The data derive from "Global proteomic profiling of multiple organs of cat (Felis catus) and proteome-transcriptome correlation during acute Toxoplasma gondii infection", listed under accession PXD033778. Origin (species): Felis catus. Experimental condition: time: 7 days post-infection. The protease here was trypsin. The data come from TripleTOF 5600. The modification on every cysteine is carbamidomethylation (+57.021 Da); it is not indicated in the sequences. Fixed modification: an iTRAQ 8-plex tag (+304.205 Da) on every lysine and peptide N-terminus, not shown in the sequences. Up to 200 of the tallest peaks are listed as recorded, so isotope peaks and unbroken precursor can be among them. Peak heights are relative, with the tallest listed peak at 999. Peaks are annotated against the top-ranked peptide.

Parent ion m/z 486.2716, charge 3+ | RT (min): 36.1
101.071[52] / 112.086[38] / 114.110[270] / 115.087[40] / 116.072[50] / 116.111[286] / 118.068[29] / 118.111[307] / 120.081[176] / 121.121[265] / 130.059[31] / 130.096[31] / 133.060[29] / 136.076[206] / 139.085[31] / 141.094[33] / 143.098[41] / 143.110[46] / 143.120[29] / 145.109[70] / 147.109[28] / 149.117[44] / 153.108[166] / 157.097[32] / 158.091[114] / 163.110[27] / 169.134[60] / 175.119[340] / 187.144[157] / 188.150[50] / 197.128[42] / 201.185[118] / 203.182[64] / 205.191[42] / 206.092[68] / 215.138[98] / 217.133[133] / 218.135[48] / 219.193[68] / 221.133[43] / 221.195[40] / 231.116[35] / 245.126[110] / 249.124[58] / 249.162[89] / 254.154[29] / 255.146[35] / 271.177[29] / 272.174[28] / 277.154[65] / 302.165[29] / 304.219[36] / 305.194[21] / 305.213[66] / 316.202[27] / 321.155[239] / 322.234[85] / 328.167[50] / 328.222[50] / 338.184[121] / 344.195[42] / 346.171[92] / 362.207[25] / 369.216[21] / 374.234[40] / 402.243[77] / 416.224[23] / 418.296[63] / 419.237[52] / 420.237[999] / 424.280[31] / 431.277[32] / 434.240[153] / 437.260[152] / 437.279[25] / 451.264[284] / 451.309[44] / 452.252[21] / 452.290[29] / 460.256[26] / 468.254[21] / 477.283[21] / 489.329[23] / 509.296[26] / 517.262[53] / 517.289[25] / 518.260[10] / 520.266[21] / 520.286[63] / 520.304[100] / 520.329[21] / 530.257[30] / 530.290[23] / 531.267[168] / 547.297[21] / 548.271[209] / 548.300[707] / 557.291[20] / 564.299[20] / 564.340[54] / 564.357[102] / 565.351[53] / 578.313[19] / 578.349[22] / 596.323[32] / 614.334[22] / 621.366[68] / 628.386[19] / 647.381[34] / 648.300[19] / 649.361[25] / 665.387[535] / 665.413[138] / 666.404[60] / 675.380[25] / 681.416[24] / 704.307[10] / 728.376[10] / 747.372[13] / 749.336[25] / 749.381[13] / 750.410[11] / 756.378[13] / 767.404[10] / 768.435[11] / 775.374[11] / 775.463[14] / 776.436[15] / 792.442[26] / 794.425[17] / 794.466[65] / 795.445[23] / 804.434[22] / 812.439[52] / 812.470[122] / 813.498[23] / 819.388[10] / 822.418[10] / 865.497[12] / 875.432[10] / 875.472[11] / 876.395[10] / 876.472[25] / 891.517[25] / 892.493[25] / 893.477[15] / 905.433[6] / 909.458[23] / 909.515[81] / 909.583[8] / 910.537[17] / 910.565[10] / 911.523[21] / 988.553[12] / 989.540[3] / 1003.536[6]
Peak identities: 101.071 (imm. Q) | 112.086 (imm. R-NH3) | 114.110 (tag reporter) | 116.111 (tag reporter) | 118.111 (tag reporter) | 121.121 (tag reporter) | 136.076 (imm. Y) | 158.091 (y1-NH3) | 175.119 (y1) | 187.144 (int(TI-CO)) | 197.128 (int(TI-H2O)) | 215.138 (int(TI)) | 217.133 (int(PF-CO)) | 218.135 (int(PF-CO) iso1) | 245.126 (int(PF)) | 249.124 (int(FT)) | 249.162 (int(LY-CO)) | 277.154 (int(LY)) | 305.213 (tag ion) | 321.155 (y2-NH3) | 328.222 (int(TIL)) | 338.184 (y2) | 344.195 (int(FTI-H2O)) | 362.207 (int(FTI)) | 420.237 (b1) | 434.240 (y3-NH3) | 451.264 (y3) | 520.304 (a2) | 530.290 (b2-H2O) | 531.267 (b2-NH3) | 548.300 (b2) | 564.357 (y4) | 647.381 (y5-H2O) | 665.387 (y5) | 794.466 (y6-H2O) | 795.445 (y6-NH3) | 812.470 (y6) | 875.472 (b5-H2O) | 891.517 (y7-H2O) | 892.493 (y7-NH3) | 893.477 (b5) | 909.515 (y7) | 988.553 (b6-H2O) | 989.540 (b6-NH3)
Likeliest peptide: DQPFTILYR (prob. 99%)
Mods: only the fixed ones | Molecular formula: C61[13C]7H105N16[15N]O18 | Error: -6.8 ppm | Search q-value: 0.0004 | Protein match: EGF-like domain-containing protein (FBLN5, A0ABI7XRR0) | Residues: 343-351 | Observed mass: 1455.793 Da | Residues the ladder does not order: none